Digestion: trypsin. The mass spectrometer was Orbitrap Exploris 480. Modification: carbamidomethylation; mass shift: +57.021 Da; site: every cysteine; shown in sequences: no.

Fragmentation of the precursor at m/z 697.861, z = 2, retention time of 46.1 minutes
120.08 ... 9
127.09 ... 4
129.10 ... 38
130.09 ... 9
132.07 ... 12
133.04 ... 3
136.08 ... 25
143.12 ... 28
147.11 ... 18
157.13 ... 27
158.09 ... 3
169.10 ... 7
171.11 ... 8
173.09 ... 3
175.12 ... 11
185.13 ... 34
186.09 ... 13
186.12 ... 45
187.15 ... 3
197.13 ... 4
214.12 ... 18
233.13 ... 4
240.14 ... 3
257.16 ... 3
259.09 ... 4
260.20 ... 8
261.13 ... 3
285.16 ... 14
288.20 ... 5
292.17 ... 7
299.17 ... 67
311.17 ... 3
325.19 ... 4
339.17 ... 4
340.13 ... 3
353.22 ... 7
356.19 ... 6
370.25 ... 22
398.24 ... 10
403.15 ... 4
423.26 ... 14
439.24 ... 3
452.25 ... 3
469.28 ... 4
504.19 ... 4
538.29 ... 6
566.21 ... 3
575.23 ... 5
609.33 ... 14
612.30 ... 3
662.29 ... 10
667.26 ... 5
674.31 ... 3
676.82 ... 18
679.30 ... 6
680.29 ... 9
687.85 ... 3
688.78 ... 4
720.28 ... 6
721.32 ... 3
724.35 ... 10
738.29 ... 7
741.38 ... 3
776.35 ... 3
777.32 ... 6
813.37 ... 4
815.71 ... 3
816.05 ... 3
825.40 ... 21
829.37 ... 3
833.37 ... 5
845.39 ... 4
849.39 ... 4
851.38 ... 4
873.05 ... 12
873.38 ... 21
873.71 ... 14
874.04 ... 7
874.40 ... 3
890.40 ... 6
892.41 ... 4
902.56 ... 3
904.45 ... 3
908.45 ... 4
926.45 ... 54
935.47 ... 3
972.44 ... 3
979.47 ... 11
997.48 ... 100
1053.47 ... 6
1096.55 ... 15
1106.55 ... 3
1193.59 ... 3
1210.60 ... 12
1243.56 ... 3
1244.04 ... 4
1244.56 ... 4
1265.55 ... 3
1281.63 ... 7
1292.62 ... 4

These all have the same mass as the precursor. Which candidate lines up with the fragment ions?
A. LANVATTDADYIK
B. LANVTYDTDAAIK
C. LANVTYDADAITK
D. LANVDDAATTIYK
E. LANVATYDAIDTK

A = LANVATTDADYIK.

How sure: 99%
Identified fragments:
147.11,y1
260.20,y2
423.26,y3
538.29,y4
609.33,y5
724.35,y6
825.40,y7
926.45,y8
997.48,y9
1096.55,y10
1210.60,y11
1281.63,y12
185.13,b2
299.17,b3
398.24,b4
469.28,b5
129.10,y1-H2O
130.09,y1-NH3
979.47,y9-H2O
452.25,b5-NH3
157.13,a2
370.25,a4
143.12,int. VA-CO
158.09,int. AN-CO
171.11,int. VA
173.09,int. AT
186.09,int. AN
186.12,int. NV-CO
214.12,int. NV
285.16,int. ANV
356.19,int. ANVA
403.15,int. TDAD
136.08,Imm-Y